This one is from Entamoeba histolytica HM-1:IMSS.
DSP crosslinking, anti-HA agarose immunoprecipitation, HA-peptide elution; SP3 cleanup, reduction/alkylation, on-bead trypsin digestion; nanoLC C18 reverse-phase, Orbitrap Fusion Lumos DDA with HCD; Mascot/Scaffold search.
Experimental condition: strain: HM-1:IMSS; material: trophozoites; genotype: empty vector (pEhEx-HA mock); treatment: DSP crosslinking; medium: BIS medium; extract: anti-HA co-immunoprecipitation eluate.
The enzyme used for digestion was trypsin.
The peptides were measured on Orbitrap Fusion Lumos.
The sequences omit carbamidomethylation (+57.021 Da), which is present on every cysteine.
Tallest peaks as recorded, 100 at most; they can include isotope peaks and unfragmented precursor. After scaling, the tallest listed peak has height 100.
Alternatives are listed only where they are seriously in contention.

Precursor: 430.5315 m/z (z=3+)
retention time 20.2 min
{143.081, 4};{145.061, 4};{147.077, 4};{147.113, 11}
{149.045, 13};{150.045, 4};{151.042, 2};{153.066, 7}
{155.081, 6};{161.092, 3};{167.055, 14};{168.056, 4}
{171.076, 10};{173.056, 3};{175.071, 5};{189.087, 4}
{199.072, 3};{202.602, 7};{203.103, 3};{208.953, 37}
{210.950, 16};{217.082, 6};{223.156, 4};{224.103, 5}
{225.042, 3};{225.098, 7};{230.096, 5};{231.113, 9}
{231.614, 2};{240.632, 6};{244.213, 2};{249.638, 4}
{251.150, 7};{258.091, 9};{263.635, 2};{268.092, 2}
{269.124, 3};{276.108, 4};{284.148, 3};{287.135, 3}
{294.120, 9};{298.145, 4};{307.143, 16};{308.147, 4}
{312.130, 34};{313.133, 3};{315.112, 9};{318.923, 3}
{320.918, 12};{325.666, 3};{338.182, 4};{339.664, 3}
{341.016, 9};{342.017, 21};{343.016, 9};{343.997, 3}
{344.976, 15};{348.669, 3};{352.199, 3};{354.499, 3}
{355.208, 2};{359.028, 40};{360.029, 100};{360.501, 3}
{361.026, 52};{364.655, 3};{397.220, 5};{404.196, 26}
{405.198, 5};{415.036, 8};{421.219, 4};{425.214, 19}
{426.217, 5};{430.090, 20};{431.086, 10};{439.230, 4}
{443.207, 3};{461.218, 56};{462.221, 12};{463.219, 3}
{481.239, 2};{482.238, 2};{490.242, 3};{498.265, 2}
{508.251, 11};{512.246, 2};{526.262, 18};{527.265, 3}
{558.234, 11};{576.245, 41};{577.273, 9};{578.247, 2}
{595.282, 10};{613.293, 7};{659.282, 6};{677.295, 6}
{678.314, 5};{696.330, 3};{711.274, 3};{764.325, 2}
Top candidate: SSHLTSTDGPCK
Estimated probability: 99%
Not ruled out: none close
Modified residues: only the fixed ones; Formula: C51H84N16O21S; Monoisotopic mass: 1288.5718 Da; Explained intensity: 41%; Backbone bonds with an ion: 10 of 11; From protein: EGF-like domain-containing protein (EHI_006980, A0A8U0WPN4); Measured neutral mass: 1288.573 Da; Order not shown by the fragments: none
Marked peaks: y1 = 147.113, y2 = 307.143, y3 = 404.196, y3(2+) = 202.602, y4 = 461.218, y4(2+) = 231.113, y5 = 576.245, y6 = 677.295, y7 = 764.325, b2 = 175.071, b3 = 312.130, b4 = 425.214, b5 = 526.262, b5(2+) = 263.635, b6 = 613.293, y4-H2O = 443.207, y5-H2O = 558.234, y6-H2O = 659.282, b3-H2O = 294.120, b5-H2O = 508.251, b6-H2O = 595.282, b6-H2O(2+) = 298.145, b7-H2O = 696.330, b7-H2O(2+) = 348.669, a2 = 147.077, a4 = 397.220, a5 = 498.265, int GPC = 315.112, int SHL = 338.182, int HLT = 352.199, int SHLT = 439.230, y3(2+) isotope = 203.103, y4(2+) isotope = 231.614, y2 isotope = 308.147, b3 isotope = 313.133, y3 isotope = 405.198, b4 isotope = 426.217, y4 isotope = 462.221, b5 isotope = 527.265